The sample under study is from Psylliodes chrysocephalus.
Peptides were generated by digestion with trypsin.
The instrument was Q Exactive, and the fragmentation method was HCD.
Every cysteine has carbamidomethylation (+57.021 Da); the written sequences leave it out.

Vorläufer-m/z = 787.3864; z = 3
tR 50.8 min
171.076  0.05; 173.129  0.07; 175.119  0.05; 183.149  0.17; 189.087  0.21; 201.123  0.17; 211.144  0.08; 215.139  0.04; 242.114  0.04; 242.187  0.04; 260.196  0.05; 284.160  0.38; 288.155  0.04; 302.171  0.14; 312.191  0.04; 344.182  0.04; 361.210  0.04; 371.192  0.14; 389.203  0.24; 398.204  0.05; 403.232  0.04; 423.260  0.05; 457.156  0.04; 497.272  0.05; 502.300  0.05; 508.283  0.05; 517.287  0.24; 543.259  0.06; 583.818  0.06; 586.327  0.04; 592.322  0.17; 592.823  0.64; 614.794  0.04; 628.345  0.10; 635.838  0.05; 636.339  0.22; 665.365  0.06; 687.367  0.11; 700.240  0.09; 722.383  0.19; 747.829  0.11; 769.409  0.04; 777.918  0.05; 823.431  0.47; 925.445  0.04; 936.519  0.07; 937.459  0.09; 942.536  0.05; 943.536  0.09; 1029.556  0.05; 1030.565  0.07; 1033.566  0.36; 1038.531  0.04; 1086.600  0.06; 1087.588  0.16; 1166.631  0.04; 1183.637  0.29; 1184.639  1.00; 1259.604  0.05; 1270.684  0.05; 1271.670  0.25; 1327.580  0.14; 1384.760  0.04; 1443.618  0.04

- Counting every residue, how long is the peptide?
  It contains 21 residues.

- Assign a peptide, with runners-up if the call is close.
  {"LKWEAPEDDGGEPITGYVVER": 0.99}

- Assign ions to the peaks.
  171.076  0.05 ?; 173.129  0.07 ?; 175.119  0.05 y1+; 183.149  0.17 ?; 189.087  0.21 ?; 201.123  0.17 ?; 211.144  0.08 ?; 215.139  0.04 ?; 242.114  0.04 ?; 242.187  0.04 b2+; 260.196  0.05 ?; 284.160  0.38 ?; 288.155  0.04 ?; 302.171  0.14 ?; 312.191  0.04 int PIT; 344.182  0.04 ?; 361.210  0.04 ?; 371.192  0.14 ?; 389.203  0.24 ?; 398.204  0.05 ?; 403.232  0.04 y3+; 423.260  0.05 ?; 457.156  0.04 int PEDD; 497.272  0.05 ?; 502.300  0.05 y4+; 508.283  0.05 y9-H2O++; 517.287  0.24 y9++; 543.259  0.06 ?; 583.818  0.06 ?; 586.327  0.04 ?; 592.322  0.17 ?; 592.823  0.64 ?; 614.794  0.04 ?; 628.345  0.10 b5+; 635.838  0.05 ?; 636.339  0.22 ?; 665.365  0.06 y5+; 687.367  0.11 ?; 700.240  0.09 ?; 722.383  0.19 y6+; 747.829  0.11 ?; 769.409  0.04 ?; 777.918  0.05 ?; 823.431  0.47 y7+; 925.445  0.04 ?; 936.519  0.07 y8+; 937.459  0.09 ?; 942.536  0.05 ?; 943.536  0.09 ?; 1029.556  0.05 ?; 1030.565  0.07 ?; 1033.566  0.36 y9+; 1038.531  0.04 ?; 1086.600  0.06 ?; 1087.588  0.16 ?; 1166.631  0.04 ?; 1183.637  0.29 ?; 1184.639  1.00 ?; 1259.604  0.05 ?; 1270.684  0.05 ?; 1271.670  0.25 ?; 1327.580  0.14 b12+; 1384.760  0.04 ?; 1443.618  0.04 ?
Probable second peptide in the scan: TSLSPGSGVVTYYLK, charge 2, m/z 786.42; its peaks: 189.087 (b2+); 260.196 (y2+); 302.171 (b3+); 389.203 (b4+); 423.260 (y3+); 586.327 (y4+); 687.367 (y5+); 942.536 (y8+); 1029.556 (y9+); 1183.637 (y11+)